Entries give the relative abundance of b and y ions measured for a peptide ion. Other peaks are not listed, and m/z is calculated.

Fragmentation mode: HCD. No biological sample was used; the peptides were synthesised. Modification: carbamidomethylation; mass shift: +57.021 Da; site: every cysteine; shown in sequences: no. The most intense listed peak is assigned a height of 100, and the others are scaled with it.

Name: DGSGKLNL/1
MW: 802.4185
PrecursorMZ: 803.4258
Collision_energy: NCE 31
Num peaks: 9
260.0877 7 b3
317.1092 12 b4
445.2041 52 b5
487.3239 8 y4
544.3453 8 y5
558.2882 100 b6
631.3774 5 y6
672.3311 35 b7
688.3988 14 y7

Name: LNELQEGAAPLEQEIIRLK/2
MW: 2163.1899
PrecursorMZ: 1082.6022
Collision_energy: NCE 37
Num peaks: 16
228.1343 56 b2
260.1969 6 y2
357.1768 80 b3
416.2980 9 y3
470.2609 7 b4
529.3820 9 y4
598.3195 6 b5
642.4661 17 y5
899.5673 30 y7
1028.6099 12 y8
1238.7467 100 y10
1309.7838 49 y11
1380.8209 9 y12
1437.8424 49 y13
1566.8850 26 y14
1694.9436 10 y15

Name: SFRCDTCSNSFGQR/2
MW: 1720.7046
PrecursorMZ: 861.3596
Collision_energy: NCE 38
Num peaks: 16
175.1190 74 y1
235.1077 33 b2
360.1990 23 y3
391.2088 40 b3
507.2674 28 y4
666.2664 87 b5
708.3423 16 y6
767.3141 15 b6
795.3744 32 y7
955.4050 43 y8
1014.3768 15 b8
1056.4528 100 y9
1128.4197 25 b9
1171.4796 42 y10
1215.4518 21 b10
1331.5103 70 y11

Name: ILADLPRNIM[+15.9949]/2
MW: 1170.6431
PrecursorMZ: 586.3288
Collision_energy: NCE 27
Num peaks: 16
166.0532 6 y1
227.1754 39 b2
279.1373 1 y2
298.2125 5 b3
413.2395 20 b4
473.2448 2 y8++
526.3235 5 b5
529.7868 5 y9++
549.2814 2 y4
646.3341 59 y5
759.4182 17 y6
874.4451 28 y7
893.5203 3 b8
945.4822 100 y8
1006.6044 6 b9
1058.5663 12 y9

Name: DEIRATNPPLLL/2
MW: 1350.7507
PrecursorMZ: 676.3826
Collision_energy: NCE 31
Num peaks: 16
132.1019 2 y1
245.0768 3 b2
245.1860 24 y2
400.6985 15 b7++
449.2249 38 b8++
455.3228 5 y4
497.7513 37 b9++
514.2620 2 b4
552.3755 50 y5
554.2933 22 b10++
610.8353 10 b11++
686.3468 5 b6
800.3897 100 b7
897.4424 4 b8
1107.5793 45 b10
1220.6633 5 b11

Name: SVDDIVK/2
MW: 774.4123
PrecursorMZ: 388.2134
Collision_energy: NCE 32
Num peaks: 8
147.1128 32 y1
187.1077 21 b2
246.1812 53 y2
359.2653 16 y3
417.1616 3 b4
474.2922 13 y4
589.3192 100 y5
688.3876 11 y6

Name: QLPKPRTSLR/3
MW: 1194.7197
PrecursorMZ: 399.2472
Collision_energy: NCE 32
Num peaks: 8
175.1190 8 y1
242.1499 1 b2
365.2219 25 y6++
429.2694 11 y7++
476.2827 2 y4
477.7958 100 y8++
534.3378 3 y9++
729.4366 1 y6

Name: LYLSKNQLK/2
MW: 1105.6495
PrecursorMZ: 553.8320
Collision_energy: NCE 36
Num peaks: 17
147.1128 15 y1
260.1969 8 y2
277.1547 64 b2
315.7003 2 y5++
359.2163 10 y6++
388.2554 9 y3
390.2387 4 b3
415.7584 21 y7++
477.2708 2 b4
497.2900 24 y8++
502.2984 35 y4
630.3933 21 y5
717.4254 100 y6
719.4086 3 b6
830.5094 93 y7
847.4672 7 b7
993.5728 18 y8

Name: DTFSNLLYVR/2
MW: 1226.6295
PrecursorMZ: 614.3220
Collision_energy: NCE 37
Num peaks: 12
175.1190 42 y1
217.0819 27 b2
274.1874 20 y2
364.1503 3 b3
437.2507 64 y3
451.1823 3 b4
550.3348 74 y4
663.4188 39 y5
678.3093 3 b6
777.4617 48 y6
864.4938 100 y7
1011.5622 41 y8

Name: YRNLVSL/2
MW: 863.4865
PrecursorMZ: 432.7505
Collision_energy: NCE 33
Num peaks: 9
132.1019 63 y1
219.1339 86 y2
274.1530 2 b4++
320.1717 8 b2
367.2032 6 b6++
434.2146 51 b3
547.2987 100 b4
646.3671 79 b5
733.3992 26 b6

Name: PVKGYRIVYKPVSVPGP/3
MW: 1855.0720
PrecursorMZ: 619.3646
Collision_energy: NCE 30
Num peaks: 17
116.0706 21 y1
173.0921 19 y2
197.1284 12 b2
270.1448 100 y3
325.2234 3 b3
602.8637 6 b10++
700.9243 6 b12++
701.4093 3 b6
744.4403 9 b13++
766.4352 8 y14++
793.9745 42 b14++
830.4827 11 y15++
871.0116 4 b16++
880.0169 4 y16++
913.5618 4 b8
1076.6251 6 b9
1204.7201 4 b10

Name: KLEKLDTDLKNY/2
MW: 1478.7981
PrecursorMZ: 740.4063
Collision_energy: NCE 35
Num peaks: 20
182.0812 35 y1
242.1863 65 b2
296.1241 65 y2
371.2289 71 b3
424.2191 53 y3
472.2584 24 b8++
499.3239 47 b4
537.3031 18 y4
592.8479 24 b10++
612.4079 29 b5
649.8694 47 b11++
727.4349 41 b6
753.3777 6 y6
828.4825 18 b7
943.5095 94 b8
981.4888 12 y8
1056.5935 100 b9
1109.5837 6 y9
1184.6885 18 b10
1238.6263 6 y10

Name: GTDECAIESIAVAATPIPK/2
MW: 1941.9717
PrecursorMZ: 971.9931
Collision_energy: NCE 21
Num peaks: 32
147.1128 2 y1
244.1656 74 y2
274.1034 2 b3
357.2496 1 y3
403.1460 10 b4
454.3024 59 y4
555.3501 77 y5
563.1766 20 b5
626.3872 42 y6
634.2137 35 b6
697.4243 90 y7
747.2978 61 b7
770.9238 4 y15++
796.4927 44 y8
835.4451 2 y16++
867.5298 93 y9
876.3404 34 b8
943.4824 3 y18++
980.6139 31 y10
1067.6459 66 y11
1076.4564 23 b10
1147.4935 21 b11
1196.6885 100 y12
1246.5620 26 b12
1309.7726 43 y13
1317.5991 17 b13
1380.8097 24 y14
1388.6362 27 b14
1489.6840 19 b15
1540.8403 10 y15
1669.8829 1 y16
1699.8207 17 b17

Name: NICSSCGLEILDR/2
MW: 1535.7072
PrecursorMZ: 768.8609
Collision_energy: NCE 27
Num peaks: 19
175.1190 11 y1
228.1343 32 b2
290.1459 11 y2
388.1649 21 b3
403.2299 23 y3
475.1969 2 b4
488.2500 1 y8++
516.3140 16 y4
531.7661 2 y9++
575.2820 2 y10++
645.3566 21 y5
655.2974 32 y11++
711.8394 6 y12++
758.4407 6 y6
815.4622 33 y7
975.4928 31 y8
1062.5248 39 y9
1149.5569 62 y10
1309.5875 100 y11